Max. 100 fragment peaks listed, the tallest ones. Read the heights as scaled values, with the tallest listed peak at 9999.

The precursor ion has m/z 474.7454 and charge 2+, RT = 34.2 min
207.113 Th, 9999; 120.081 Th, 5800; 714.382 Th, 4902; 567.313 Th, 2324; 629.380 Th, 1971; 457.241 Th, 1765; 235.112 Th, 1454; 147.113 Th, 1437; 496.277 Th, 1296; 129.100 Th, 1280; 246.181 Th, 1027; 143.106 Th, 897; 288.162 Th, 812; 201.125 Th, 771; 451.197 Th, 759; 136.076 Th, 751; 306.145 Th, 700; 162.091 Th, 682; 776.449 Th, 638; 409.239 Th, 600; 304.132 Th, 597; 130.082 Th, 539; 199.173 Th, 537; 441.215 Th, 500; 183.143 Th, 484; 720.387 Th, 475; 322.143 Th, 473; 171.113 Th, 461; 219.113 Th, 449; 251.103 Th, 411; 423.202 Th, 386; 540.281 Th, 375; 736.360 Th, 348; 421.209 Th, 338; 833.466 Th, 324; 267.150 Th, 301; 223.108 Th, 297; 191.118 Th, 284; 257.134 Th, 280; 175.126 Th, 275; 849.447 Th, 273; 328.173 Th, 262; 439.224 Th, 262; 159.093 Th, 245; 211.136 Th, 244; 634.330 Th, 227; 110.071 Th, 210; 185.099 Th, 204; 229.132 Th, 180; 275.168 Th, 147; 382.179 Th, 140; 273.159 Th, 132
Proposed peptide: SFFASYVK
Confidence: almost certain
PTMs: none; Precursor mass error: +1.0 ppm; Residues whose order the peaks leave open: S1-F2
Ions assigned:
  147.113 y1
  246.181 y2
  409.239 y3
  496.277 y4
  567.313 y5
  714.382 y6
  382.179 b3
  207.113 a2
  191.118 internal FA-CO
  219.113 internal FA
  223.108 internal SY-CO
  251.103 internal SY
  304.132 internal ASY-H2O
  306.145 internal FAS
  322.143 internal ASY
  421.209 internal ASYV
  120.081 imm F
  136.076 imm Y

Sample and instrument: Protease used: trypsin.